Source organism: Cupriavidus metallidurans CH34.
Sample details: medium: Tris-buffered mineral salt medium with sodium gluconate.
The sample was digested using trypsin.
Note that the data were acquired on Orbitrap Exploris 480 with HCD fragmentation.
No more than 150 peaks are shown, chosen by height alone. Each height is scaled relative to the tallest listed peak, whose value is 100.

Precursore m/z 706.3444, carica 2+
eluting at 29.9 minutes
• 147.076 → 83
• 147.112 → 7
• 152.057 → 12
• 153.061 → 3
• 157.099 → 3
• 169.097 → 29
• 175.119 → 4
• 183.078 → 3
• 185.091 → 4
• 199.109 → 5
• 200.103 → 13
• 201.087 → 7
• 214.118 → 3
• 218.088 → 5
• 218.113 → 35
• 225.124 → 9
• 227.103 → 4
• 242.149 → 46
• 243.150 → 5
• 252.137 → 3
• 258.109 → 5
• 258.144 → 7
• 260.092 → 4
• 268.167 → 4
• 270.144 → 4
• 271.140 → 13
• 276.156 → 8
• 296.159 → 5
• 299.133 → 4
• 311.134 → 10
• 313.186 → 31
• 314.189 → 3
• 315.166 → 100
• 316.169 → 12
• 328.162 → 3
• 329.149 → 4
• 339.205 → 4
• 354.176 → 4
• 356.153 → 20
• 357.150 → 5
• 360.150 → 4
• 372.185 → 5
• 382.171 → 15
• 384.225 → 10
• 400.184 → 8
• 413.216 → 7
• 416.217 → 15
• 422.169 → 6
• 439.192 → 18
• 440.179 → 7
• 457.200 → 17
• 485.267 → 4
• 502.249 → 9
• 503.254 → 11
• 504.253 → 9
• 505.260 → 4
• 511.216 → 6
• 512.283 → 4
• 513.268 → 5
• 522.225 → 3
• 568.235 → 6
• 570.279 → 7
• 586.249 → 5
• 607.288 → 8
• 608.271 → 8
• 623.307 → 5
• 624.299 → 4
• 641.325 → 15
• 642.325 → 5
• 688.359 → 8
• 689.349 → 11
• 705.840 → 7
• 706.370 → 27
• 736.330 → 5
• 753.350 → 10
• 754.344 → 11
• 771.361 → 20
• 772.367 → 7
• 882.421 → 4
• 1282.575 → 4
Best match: LQAAGAEPSGNTPAQ - almost certain, 99%
Formula: C58H94N18O23 | Monoisotopic mass: 1410.6739 Da | Error: +0.2 ppm | Explained intensity: 63% | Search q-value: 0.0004 | Order taken from the database: L1-Q2, G5-A6, P8-N11
Assignments: [(147.076, "y1"), (157.099, "internal PS-28"), (169.097, "internal PA"), (185.091, "internal PS"), (199.109, "internal TP"), (200.103, "y2-18"), (201.087, "y2-17"), (218.113, "y2"), (225.124, "b2-17"), (227.103, "internal EP"), (242.149, "b2"), (243.150, "b2+i"), (258.109, "internal GAE"), (270.144, "internal TPA"), (271.140, "internal QAA"), (296.159, "b3-17"), (313.186, "b3"), (314.189, "b3+i"), (315.166, "y3"), (316.169, "y3+i"), (328.162, "internal QAAG"), (356.153, "internal PSGN"), (360.150, "internal SGNT"), (384.225, "b4"), (416.217, "y4"), (457.200, "internal PSGNT"), (512.283, "b6"), (623.307, "b7-18"), (624.299, "b7-17"), (641.325, "b7"), (642.325, "b7+i"), (753.350, "y8-18"), (771.361, "y8"), (772.367, "y8+i")]